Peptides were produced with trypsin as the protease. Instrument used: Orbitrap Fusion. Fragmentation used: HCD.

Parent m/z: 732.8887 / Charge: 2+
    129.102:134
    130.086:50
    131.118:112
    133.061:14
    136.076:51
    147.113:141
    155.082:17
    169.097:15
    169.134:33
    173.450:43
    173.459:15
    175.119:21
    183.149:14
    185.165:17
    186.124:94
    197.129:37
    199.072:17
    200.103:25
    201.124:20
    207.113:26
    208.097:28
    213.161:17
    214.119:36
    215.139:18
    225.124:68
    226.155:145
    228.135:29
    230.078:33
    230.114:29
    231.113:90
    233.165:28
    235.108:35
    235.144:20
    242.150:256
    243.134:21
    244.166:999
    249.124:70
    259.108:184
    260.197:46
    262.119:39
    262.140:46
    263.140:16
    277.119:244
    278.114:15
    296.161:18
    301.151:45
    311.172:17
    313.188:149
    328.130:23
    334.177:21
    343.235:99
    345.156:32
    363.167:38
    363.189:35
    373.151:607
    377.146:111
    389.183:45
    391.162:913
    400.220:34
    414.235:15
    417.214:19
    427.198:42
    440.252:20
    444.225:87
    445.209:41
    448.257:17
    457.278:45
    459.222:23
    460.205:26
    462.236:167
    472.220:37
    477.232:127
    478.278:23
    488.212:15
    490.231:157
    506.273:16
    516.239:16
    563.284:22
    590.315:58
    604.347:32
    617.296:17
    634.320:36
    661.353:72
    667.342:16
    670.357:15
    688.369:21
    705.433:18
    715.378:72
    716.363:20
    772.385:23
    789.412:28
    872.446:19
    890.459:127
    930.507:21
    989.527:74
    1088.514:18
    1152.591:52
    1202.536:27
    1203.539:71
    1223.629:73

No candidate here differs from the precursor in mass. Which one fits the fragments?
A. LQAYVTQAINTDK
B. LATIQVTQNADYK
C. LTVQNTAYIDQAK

Choose A, LQAYVTQAINTDK. b and y ions that find a matching peak: 13 for A, 2 for B and 2 for C.

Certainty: very strong, 99%
Peak assignments: y(1) = 147.113; y(2) = 262.140; y(3) = 363.189; y(4) = 477.232; y(5) = 590.315; y(6) = 661.353; y(7) = 789.412; y(8) = 890.459; y(9) = 989.527; y(10) = 1152.591; y(11) = 1223.629; b(2) = 242.150; b(3) = 313.188; y(1)-H2O = 129.102; y(1)-NH3 = 130.086; y(4)-NH3 = 460.205; y(7)-NH3 = 772.385; y(8)-H2O = 872.446; y(12)-H2O++ = 667.342; b(2)-NH3 = 225.124; b(3)-NH3 = 296.161; b(4)-NH3 = 459.222; internal TQA = 301.151; internal AYV = 334.177; internal QAY = 363.167; internal VTQA = 400.220; internal TQAI = 414.235; internal QAYV = 462.236; Y immonium = 136.076